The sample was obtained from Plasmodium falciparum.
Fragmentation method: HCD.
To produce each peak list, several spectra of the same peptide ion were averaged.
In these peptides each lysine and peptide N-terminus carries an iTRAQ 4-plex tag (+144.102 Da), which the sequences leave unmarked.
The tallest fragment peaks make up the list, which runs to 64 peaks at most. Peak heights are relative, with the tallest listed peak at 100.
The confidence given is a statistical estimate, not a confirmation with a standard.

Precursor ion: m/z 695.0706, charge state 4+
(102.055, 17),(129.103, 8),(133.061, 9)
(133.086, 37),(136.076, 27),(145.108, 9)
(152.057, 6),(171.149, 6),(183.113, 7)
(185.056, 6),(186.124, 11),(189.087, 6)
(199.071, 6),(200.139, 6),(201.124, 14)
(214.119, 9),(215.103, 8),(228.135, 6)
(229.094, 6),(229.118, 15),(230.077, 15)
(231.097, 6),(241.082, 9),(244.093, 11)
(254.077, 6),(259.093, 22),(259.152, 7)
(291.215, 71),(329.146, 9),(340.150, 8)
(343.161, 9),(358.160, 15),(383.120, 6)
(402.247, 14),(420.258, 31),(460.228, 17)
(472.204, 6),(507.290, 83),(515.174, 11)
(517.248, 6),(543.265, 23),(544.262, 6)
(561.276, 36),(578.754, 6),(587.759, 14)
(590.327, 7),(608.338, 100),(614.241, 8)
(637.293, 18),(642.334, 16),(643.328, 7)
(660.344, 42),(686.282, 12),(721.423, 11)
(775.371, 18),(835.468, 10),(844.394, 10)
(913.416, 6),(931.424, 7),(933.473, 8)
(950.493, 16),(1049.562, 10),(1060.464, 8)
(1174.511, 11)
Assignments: 102.06 E immonium, 145.11 intact tag, 183.11 internal TV-H2O, 186.12 internal NV-CO, 189.09 internal TS, 200.14 internal NL-CO, 201.12 internal TV, 214.12 internal NV, 215.10 internal VD, 228.14 internal NL, 229.12 internal VE, 230.08 internal DN, 231.10 internal EE-CO, 241.08 internal EE-H2O, 244.09 internal EN, 259.09 internal EE, 259.15 b(1), 291.22 y(1), 329.15 internal VDN, 340.15 internal VEE-H2O, 343.16 internal ENV, 358.16 internal VEE, 402.25 y(2)-H2O, 420.26 y(2), 460.23 b(3), 472.20 internal ENVE, 507.29 y(3), 543.27 b(4)-H2O, 544.26 b(4)-H2O 13C, 561.28 b(4), 590.33 y(4)-H2O, 608.34 y(4), 642.33 b(5)-H2O, 643.33 b(5)-H2O 13C, 660.34 b(5), 721.42 y(5), 775.37 b(6), 835.47 y(6), 844.39 b(7)-H3PO4, 931.42 b(8)-H3PO4, 933.47 y(7)-NH3, 950.49 y(7), 1049.56 y(8), 1060.46 b(9)-H3PO4, 1174.51 b(10)-H3PO4
Possible sequences:
* NSNTVDS[+79.9663]SENVEEVVDNLTSEK (confidence 0.65)
* NSNTVDSS[+79.9663]ENVEEVVDNLTSEK (confidence 0.35)
The fragments leave the site open.